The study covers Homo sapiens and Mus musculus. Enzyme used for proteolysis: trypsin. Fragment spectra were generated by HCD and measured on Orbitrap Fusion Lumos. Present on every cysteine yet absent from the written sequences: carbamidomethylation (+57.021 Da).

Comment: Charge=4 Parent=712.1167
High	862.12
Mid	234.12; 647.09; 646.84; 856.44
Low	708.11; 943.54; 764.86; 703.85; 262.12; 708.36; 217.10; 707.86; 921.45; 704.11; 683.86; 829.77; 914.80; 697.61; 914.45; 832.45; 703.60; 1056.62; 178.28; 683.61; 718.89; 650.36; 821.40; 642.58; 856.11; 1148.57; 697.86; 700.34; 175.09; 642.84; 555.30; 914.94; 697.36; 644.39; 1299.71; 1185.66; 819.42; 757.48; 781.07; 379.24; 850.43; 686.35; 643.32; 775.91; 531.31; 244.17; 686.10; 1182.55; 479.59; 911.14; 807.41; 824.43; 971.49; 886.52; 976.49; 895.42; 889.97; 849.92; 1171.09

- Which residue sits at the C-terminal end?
  Lysine, symbol K.

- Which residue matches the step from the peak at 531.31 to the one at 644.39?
  The observed gap, 113.08, agrees with the residue mass of leucine or isoleucine (L/I), 113.08.

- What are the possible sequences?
  NFPFERLYDLNHNEIGELIRMPK
Confidence: high, 99%

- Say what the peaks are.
  y2 = 244.17 | y4 = 531.31 | y5 = 644.39 | y6 = 757.48 | y6(2+) = 379.24 | y7 = 886.52 | y8 = 943.54 | y9 = 1056.62 | y10 = 1185.66 | y11 = 1299.71 | y11(2+) = 650.36 | y12(2+) = 718.89 | y12(3+) = 479.59 | y13(2+) = 775.91 | y14(2+) = 832.45 | y14(3+) = 555.30 | y15(2+) = 889.97 | y16(2+) = 971.49 | y20(3+) = 829.77 | y21(3+) = 862.12 | y21(4+) = 646.84 | y22(3+) = 911.14 | y22(4+) = 683.61 | b2 = 262.12 | b9 = 1182.55 | b14(2+) = 895.42 | b20(3+) = 824.43 | a2 = 234.12 | precursor-NH3(4+) = 707.86 | y21(4+)+i = 647.09 | y22(4+)+i = 683.86 | precursor-NH3(4+)+i = 708.11 | precursor-NH3(4+)+2i = 708.36